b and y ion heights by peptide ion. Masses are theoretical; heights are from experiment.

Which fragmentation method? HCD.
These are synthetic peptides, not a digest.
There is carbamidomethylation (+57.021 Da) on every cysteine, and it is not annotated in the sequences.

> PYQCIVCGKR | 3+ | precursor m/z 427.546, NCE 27
175.12;11 = y1
180.62;1 = y3++
260.64;12 = y4++
261.12;9 = b2
303.21;2 = y2
310.17;7 = y5++
360.24;23 = y3
366.71;2 = y6++
389.18;15 = b3
446.73;15 = y7++
510.76;20 = y8++
520.27;100 = y4
549.21;42 = b4
592.29;42 = y9++
619.33;45 = y5
662.30;18 = b5
732.42;9 = y6
761.37;4 = b6
892.45;15 = y7

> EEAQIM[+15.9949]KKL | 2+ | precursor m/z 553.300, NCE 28
132.10;9 = y1
259.09;63 = b2
260.20;42 = y2
330.13;15 = b3
388.29;33 = y3
388.74;11 = y6++
424.26;100 = y7++
458.19;20 = b4
487.75;68 = b8++
488.78;36 = y8++
535.33;46 = y4
571.27;11 = b5
648.41;61 = y5
718.31;6 = b6
776.47;33 = y6
846.40;5 = b7
847.51;83 = y7
974.50;6 = b8
976.55;3 = y8

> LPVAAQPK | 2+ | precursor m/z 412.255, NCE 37
147.11;7 = y1
211.14;10 = b2
244.17;100 = y2
310.21;1 = b3
355.71;15 = y7++
372.22;4 = y3
381.25;1 = b4
443.26;10 = y4
514.30;67 = y5
613.37;44 = y6
710.42;7 = y7

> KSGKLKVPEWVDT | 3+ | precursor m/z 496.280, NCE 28
120.07;71 = y1
216.13;3 = b2
235.09;87 = y2
273.16;2 = b3
321.72;2 = b6++
334.16;3 = y3
371.25;13 = b7++
401.25;5 = b4
419.78;3 = b8++
484.30;22 = b9++
514.33;8 = b5
520.24;1 = y4
577.34;100 = b10++
626.87;99 = b11++
642.43;5 = b6
679.87;1 = y12++
684.39;87 = b12++
741.50;17 = b7
746.34;1 = y6
967.59;4 = b9
1153.67;2 = b10

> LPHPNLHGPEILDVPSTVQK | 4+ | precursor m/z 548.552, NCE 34
147.11;73 = y1
211.14;31 = b2
275.17;13 = y2
330.19;87 = y6++
348.20;26 = b3
374.24;8 = y3
379.72;3 = y7++
475.29;15 = y4
546.78;57 = b10++
550.32;4 = y10++
562.32;35 = y5
603.32;57 = b11++
615.34;5 = y17+++
659.37;100 = y6
659.87;17 = b12++
672.38;5 = b6
717.38;78 = b13++
766.91;7 = b14++
809.44;12 = b7
873.47;6 = y8

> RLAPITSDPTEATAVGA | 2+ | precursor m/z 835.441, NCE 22
270.19;3 = b2
317.18;31 = y4
341.23;18 = b3
438.28;1 = b4
489.27;7 = y6
551.37;13 = b5
591.31;16 = b11++
618.31;1 = y7
652.41;8 = b6
677.35;100 = b13++
719.36;3 = y8
739.45;6 = b7
790.92;94 = b16++
816.41;10 = y9
854.47;31 = b8
1052.57;5 = b10
1119.52;2 = y12
1181.62;18 = b11
1329.65;5 = y14
1353.70;35 = b13

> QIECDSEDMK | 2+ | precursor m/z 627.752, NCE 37
147.11;55 = y1
242.15;14 = b2
278.15;100 = y2
371.19;6 = b3
393.18;37 = y3
522.22;15 = y4
609.25;40 = y5
724.28;39 = y6
884.31;29 = y7
1013.36;32 = y8

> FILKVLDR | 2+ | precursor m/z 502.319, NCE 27
175.12;22 = y1
261.16;60 = b2
290.15;4 = y2
315.70;9 = y5++
372.24;60 = y6++
374.24;9 = b3
403.23;18 = y3
428.78;23 = y7++
601.41;8 = b5
630.39;56 = y5
714.49;3 = b6
743.48;100 = y6
829.52;10 = b7
856.56;3 = y7

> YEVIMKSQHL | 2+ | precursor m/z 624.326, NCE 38
132.10;4 = y1
269.16;32 = y2
293.11;100 = b2
392.18;21 = b3
484.25;20 = y4
612.35;14 = y5
743.39;34 = y6
856.47;13 = y7
955.54;5 = y8

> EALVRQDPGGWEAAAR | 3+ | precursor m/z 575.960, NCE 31
175.12;20 = y1
201.09;20 = b2
246.16;8 = y2
314.17;6 = b3
317.19;24 = y3
352.18;8 = y6++
388.23;81 = y4
457.73;39 = y9++
483.75;2 = b9++
512.26;3 = b10++
517.27;100 = y5
579.27;2 = y11++
605.30;2 = b11++
657.32;27 = y12++
697.40;2 = b6
703.35;26 = y6
706.86;31 = y13++
760.37;32 = y7
763.40;38 = y14++
798.92;8 = y15++
812.43;33 = b7
817.40;32 = y8
914.45;27 = y9
966.50;5 = b9
1023.52;16 = b10
1209.60;3 = b11

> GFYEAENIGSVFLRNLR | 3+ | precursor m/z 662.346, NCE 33
175.12;33 = y1
205.10;11 = b2
368.16;9 = b3
497.20;3 = b4
531.31;21 = y9++
587.86;12 = y10++
644.88;30 = y11++
709.40;47 = y12++
744.92;100 = y13++
809.44;78 = y14++
890.97;61 = y15++

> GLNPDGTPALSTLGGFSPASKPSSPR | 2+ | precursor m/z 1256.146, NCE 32
543.29;100 = y5
655.30;26 = b7
671.38;13 = y6
758.42;14 = y7
926.51;36 = y9
929.00;64 = y19++
979.52;11 = y20++
1008.03;38 = y21++
1013.54;33 = y10
1114.07;43 = y23++
1160.61;16 = y11
1217.63;19 = y12
1274.65;57 = y13
1387.73;19 = y14
1488.78;18 = y15
1575.81;38 = y16
1688.90;15 = y17
1856.99;50 = y19

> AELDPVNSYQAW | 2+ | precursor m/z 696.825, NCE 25
201.09;45 = b2
205.10;100 = y1
276.13;74 = y2
314.17;11 = b3
404.19;14 = y3
429.20;37 = b4
625.32;23 = b6
654.29;8 = y5
739.36;20 = b7
826.39;25 = b8
964.45;28 = y8
989.46;22 = b9
1117.52;31 = b10
1188.55;48 = b11

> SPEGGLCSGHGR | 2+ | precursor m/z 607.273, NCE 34
175.12;7 = y1
185.09;43 = b2
232.14;17 = y2
314.13;20 = b3
337.15;4 = y6++
369.20;8 = y3
371.16;7 = b4
393.69;2 = y7++
422.20;4 = y8++
426.22;14 = y4
428.18;8 = b5
450.71;18 = y9++
513.25;36 = y5
515.23;20 = y10++
520.22;3 = b11++
541.26;7 = b6
563.76;100 = y11++
673.28;53 = y6
701.29;2 = b7
786.37;17 = y7
843.39;31 = y8
900.41;97 = y9
982.40;3 = b10
1029.45;57 = y10
1039.43;3 = b11
1126.51;2 = y11